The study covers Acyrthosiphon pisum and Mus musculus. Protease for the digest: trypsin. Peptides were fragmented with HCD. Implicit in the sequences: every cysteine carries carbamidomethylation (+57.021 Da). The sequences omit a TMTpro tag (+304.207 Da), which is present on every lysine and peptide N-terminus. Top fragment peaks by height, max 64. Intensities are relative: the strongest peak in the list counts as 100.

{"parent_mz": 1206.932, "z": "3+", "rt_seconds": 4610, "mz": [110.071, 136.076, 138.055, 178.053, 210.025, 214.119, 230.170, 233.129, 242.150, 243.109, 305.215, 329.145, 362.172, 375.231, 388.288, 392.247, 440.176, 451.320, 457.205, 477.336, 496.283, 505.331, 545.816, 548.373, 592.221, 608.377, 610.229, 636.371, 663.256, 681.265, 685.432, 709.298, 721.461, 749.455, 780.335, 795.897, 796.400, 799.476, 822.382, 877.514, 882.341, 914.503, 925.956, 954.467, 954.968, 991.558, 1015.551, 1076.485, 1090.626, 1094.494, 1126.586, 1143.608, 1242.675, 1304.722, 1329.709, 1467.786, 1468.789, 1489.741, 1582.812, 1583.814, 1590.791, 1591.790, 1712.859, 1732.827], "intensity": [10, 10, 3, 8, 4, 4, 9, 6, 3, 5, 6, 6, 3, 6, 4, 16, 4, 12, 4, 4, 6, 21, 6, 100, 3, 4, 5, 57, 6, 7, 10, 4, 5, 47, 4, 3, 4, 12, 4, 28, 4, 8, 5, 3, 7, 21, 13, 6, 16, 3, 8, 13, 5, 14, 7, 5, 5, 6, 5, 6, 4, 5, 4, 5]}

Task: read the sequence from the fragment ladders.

The precursor at m/z 1206.932 with charge 3+ has a neutral mass of 3617.774 Da.

y fragments, read from the C-terminus, starting with one water and one proton (19.018):
y1 451.320: +432.302 = K(+304.21)
y2 548.373: +97.053 = P
y3 685.432: +137.059 = H
y4 799.476: +114.044 = N
y5 914.503: +115.027 = D
y6 1015.551: +101.048 = T
y7 1143.608: +128.057 = Q
y8 1242.675: +99.067 = V
y9 1329.709: +87.034 = S
y10 1489.741: +160.032 = C(+57.02)
y11 1590.791: +101.050 = T
Whole peptide (MH+) minus the last y ion: 2027.99 = an unread stretch

b series, N-terminal residue first, counted from a proton (1.007):
b1 392.247: +391.240 = S with the terminal +304.21
b2 505.331: +113.084 = L/I
b3 636.371: +131.040 = M
b4 749.455: +113.084 = L/I
b5 877.514: +128.059 = Q
b6 991.558: +114.044 = N
b7 1090.626: +99.068 = V
b9 1304.722: +214.096 = a gap that fits D + V (order open)
b10 1467.786: +163.064 = Y
b11 1582.812: +115.026 = D

The complement of y 1590.791 lies 446.19 from b 1582.812: an unread stretch

The steps fix SLMLQNV[214.096]YD[446.19]TCSVQTDNHPK, where a mass stands for residues that they leave open. Each L may be isoleucine.

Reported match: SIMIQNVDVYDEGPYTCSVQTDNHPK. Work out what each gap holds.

The gap of 214.096 is DV, calculated 214.095.
The gap of 446.19 is EGPY, calculated 446.180.
The whole peptide comes to 3617.763 Da, against 3617.774 measured.

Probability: 99%
What each peak is: imm. H 110.071 | imm. Y 136.076 | NV internal 214.119 | IQ internal 242.150 | QN internal 243.109 | intact tag 305.215 | NVD internal 329.145 | PYT internal 362.172 | b_1 392.247 | y_1 451.320 | QNVD internal 457.205 | a_2 477.336 | b_2 505.331 | y_2 548.373 | a_3 608.377 | b_3 636.371 | y_3 685.432 | a_4 721.461 | b_4 749.455 | y_11++ 795.897 | y_11++ 13C 796.400 | y_4 799.476 | b_5 877.514 | y_5 914.503 | y_13++ 925.956 | y_14++ 954.467 | y_14++ 13C 954.968 | b_6 991.558 | y_6 1015.551 | b_7 1090.626 | y_7-NH3 1126.586 | y_7 1143.608 | y_8 1242.675 | b_9 1304.722 | y_9 1329.709 | b_10 1467.786 | b_10 13C 1468.789 | y_10 1489.741 | b_11 1582.812 | b_11 13C 1583.814 | y_11 1590.791 | y_11 13C 1591.790